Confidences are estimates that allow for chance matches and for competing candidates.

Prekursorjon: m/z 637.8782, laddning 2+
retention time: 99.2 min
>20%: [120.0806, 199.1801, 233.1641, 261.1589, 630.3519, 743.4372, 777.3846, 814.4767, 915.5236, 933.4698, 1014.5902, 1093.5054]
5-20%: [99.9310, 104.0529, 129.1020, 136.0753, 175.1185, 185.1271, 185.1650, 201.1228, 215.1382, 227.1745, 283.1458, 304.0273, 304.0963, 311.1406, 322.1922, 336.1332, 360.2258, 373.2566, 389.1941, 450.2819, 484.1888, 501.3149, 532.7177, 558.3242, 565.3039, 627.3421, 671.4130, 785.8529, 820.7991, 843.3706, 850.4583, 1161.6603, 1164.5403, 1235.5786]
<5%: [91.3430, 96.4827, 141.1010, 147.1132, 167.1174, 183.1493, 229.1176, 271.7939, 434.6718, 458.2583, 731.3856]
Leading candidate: IFVTALEQVVR
Chance of being right: 99%
PTMs: none; Formula: C59H99N15O16; Monoisotopic mass: 1273.7394 Da; Share of listed intensity explained: 53%; Bonds covered: 9 of 10; From protein: P-II family nitrogen regulator (JAZ07_23210, A0A9E4N881); Residues whose order the peaks leave open: none
What each peak is:
ion	m/z
y1	175.1185
y3	373.2566
y4	501.3149
y5	630.3519
y6	743.4372
y7	814.4767
y8	915.5236
y9	1014.5902
y10	1161.6603
b2	261.1589
b3	360.2258
a2	233.1641
internal AL	185.1271
internal VT	201.1228
immonium F	120.0806

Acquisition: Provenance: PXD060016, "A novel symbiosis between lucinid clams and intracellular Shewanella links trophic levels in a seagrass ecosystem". Metaproteomic study of gill tissue from the lucinid clam Loripes orbiculatus collected in intertidal seagrass meadows at two sites, characterising the sulfur-oxidizing symbiont and a novel intracellular Shewanella symbiont. Twenty specimens (10 per site) were analysed. Sample conditions: organism: Loripes orbiculatus with symbionts (Candidatus Thiodiazotropha taylori, Shewanella sp.); material: gill tissue; setting: intertidal seagrass sediment. Proteins were cut into peptides with trypsin. Instrument = Q Exactive HF; fragmentation = HCD.